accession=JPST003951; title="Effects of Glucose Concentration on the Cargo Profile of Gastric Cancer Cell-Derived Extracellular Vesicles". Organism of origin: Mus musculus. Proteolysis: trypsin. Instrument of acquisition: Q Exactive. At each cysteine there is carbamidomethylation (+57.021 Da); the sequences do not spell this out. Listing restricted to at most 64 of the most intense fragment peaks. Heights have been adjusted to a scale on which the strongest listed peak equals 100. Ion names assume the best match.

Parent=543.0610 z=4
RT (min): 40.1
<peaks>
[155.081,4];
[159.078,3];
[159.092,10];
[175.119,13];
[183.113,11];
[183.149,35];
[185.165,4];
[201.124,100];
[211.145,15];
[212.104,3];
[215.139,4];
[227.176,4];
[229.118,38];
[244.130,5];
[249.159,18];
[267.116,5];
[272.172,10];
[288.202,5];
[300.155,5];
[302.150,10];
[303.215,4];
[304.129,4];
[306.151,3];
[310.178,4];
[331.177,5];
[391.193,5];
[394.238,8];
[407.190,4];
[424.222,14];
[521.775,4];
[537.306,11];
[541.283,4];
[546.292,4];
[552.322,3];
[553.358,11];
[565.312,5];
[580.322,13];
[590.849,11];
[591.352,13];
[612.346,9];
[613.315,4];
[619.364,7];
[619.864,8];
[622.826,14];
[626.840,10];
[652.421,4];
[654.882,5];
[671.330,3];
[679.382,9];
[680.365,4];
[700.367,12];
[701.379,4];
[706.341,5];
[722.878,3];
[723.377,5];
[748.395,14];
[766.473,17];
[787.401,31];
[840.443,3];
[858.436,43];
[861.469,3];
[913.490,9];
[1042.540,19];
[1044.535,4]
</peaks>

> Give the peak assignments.
| m/z | ion |
|---|---|
| 303.215 | y2 +RK |
| 553.358 | y4 +HL |
| 652.421 | y5 +V |
| 766.473 | y6 +N |
| 590.849 | y10 2+ |
| 394.238 | y10 3+ |
| 619.364 | y11 2+ +G |
| 654.882 | y12 2+ +A |
| 310.178 | b5 2+ |
| 748.395 | b6 +E |
| 861.469 | b7 +I |
| 249.159 | a2 |
| 591.352 | y10 2+ M+1 |
| 619.864 | y11 2+ M+1 |

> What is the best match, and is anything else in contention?
YIDKVEIAGPGFINVHLRK, confident

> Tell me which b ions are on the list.
b5, b6 and b7.

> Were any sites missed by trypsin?
n = 2; after K4 and R18.

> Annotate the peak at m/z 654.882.
The peak at m/z 654.882 is y12 2+: the last 12 residues (AGPGFINVHLRK), charge 2+.